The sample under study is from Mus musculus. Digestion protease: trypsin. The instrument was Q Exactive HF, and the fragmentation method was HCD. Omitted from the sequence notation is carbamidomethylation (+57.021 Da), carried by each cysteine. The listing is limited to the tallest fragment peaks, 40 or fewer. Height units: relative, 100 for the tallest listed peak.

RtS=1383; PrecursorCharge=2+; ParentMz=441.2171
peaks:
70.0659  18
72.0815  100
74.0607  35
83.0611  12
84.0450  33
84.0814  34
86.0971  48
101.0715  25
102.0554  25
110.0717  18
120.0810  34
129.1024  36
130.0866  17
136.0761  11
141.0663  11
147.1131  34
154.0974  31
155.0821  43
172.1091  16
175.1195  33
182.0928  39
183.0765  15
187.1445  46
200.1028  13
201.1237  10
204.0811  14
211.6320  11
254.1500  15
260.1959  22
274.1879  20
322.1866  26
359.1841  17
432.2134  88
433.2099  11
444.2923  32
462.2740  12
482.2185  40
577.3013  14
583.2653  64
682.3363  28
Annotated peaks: immonium V = 72.08 | immonium T = 74.06 | immonium Q-NH3 = 84.05 | a1 = 101.07 | immonium F = 120.08 | a2 = 172.11 | y1 = 175.12 | b2-H2O = 182.09 | b2-NH3 = 183.08 | b2 = 200.10 | int. VT = 201.12 | y2 = 322.19 | precursor-H2O++ = 432.21 | y3 = 482.22 | y4 = 583.27 | y5 = 682.34
Likeliest peptide: QAVTCFR [99%]
Modifications: only the fixed ones
Chemical formula: C37H60N12O11S
Calculated mass: 880.4225 Da
Share of listed intensity explained: 52%
Backbone bonds with an ion: 5 of 6